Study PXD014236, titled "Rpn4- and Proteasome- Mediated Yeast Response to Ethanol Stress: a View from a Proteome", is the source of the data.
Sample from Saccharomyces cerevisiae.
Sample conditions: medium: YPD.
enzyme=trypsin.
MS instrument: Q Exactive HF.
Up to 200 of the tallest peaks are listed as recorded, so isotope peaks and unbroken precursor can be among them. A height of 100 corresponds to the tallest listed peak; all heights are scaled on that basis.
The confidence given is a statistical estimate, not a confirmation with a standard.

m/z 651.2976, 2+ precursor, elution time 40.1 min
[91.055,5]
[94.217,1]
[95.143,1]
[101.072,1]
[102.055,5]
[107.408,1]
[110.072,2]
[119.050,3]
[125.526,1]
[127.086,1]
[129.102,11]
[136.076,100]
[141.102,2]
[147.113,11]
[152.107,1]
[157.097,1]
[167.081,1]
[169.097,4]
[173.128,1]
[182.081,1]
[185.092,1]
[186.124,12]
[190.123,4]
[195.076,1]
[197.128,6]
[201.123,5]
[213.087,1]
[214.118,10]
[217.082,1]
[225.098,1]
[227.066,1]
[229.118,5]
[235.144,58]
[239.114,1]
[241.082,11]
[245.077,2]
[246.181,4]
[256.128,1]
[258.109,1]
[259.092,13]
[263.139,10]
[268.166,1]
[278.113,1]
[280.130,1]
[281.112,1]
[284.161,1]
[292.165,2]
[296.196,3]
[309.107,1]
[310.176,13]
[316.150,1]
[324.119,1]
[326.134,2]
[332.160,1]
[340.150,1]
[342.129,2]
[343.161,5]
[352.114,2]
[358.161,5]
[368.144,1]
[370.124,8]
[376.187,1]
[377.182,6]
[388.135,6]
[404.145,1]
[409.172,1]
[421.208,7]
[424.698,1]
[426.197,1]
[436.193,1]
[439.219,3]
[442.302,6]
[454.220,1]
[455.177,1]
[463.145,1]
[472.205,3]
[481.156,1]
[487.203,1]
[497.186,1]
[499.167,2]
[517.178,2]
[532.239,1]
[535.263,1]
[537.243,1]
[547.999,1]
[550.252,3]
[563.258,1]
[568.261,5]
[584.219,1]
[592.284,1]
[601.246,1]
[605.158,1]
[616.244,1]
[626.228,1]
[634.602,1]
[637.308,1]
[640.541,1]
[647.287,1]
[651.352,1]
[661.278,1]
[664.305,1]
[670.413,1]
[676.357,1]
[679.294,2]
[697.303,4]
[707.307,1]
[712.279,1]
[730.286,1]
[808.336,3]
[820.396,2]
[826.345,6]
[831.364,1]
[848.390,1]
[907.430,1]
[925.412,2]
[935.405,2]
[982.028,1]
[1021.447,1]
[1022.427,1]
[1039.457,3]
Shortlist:
* YVNVEEEEYK (99%)
Formula: C58H84N12O22
Mass error: -1.3 ppm
Intensity explained: 79%
Bond coverage: 8 of 9
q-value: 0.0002
Source protein: ATP-dependent RNA helicase eIF4A (TIF1, P10081)
Position in protein: 238-247
Species: Saccharomyces cerevisiae
Observed mass: 1300.581 Da
Order not shown by the fragments: Y1-V2
Peaks accounted for: 102.055 (imm. E); 129.102 (y1-H2O); 136.076 (imm. Y); 147.113 (y1); 186.124 (internal VN-CO); 201.123 (internal VE-CO); 214.118 (internal VN); 229.118 (internal VE); 235.144 (a2); 241.082 (internal EE-H2O); 259.092 (internal EE); 263.139 (b2); 292.165 (y2-H2O); 310.176 (y2); 340.150 (y5-H2O^2); 343.161 (internal NVE); 358.161 (internal VEE); 370.124 (internal EEE-H2O); 377.182 (b3); 388.135 (internal EEE); 421.208 (y3-H2O); 439.219 (y3); 472.205 (internal NVEE); 487.203 (internal VEEE); 517.178 (internal EEEE); 550.252 (y4-H2O); 568.261 (y4); 679.294 (y5-H2O); 697.303 (y5); 808.336 (y6-H2O); 826.345 (y6); 925.412 (y7); 1021.447 (y8-H2O); 1022.427 (y8-NH3); 1039.457 (y8)